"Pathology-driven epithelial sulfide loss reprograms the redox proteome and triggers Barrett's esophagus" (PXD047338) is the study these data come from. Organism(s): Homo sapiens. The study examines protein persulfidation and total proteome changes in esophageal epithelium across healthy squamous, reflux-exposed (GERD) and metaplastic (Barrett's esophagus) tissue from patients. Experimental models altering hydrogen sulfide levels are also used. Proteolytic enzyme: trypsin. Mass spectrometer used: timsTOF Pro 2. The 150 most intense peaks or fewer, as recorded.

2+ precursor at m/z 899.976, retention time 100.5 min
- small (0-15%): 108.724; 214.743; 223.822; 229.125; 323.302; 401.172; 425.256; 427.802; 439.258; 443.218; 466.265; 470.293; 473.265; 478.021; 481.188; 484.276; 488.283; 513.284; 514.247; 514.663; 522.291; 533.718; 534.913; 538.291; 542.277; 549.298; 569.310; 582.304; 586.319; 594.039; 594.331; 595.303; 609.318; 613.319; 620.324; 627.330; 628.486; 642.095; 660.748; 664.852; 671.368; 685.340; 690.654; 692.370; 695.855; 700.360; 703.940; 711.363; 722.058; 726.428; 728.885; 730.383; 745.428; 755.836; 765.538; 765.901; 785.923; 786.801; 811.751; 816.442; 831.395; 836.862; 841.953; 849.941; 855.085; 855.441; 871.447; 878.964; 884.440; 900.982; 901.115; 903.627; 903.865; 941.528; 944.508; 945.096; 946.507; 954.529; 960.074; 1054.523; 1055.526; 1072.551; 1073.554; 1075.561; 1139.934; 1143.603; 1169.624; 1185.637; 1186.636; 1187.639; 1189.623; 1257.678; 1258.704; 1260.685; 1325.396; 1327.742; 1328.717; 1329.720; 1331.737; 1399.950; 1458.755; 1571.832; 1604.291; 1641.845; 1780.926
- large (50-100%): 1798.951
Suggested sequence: VELEAALQ(+0.98)QAKEELAR
Certainty: 85%
PTMs: deamidation on Q8 | Molecular formula: C77H131N21O28 | Source protein: Keratin, type II cytoskeletal 4 (KRT4, P19013) | Residues: 402-417 | Taxon: Homo sapiens | Residues whose order the peaks leave open: V1-E2, L3-E4, L7-Q8, K11-E12, E13-R16
Explained peaks: 1798.95 = precursor | 1257.68 = y11 | 944.51 = y8 | 1186.64 = y10 | 613.32 = b6 | 816.44 = y7 | 785.92 = y14 2+ | 542.28 = b5 | 229.13 = y2-NH3 | 1187.64 = y10 isotope | 488.28 = y4 | 1054.52 = b10 | 745.43 = y6 | 1328.72 = y12 | 664.85 = y12 2+ | 620.32 = y11-H2O 2+ | 1329.72 = y12 isotope | 1169.62 = y10-NH3 | 1055.53 = b10 isotope | 595.30 = b6-H2O | 855.44 = b8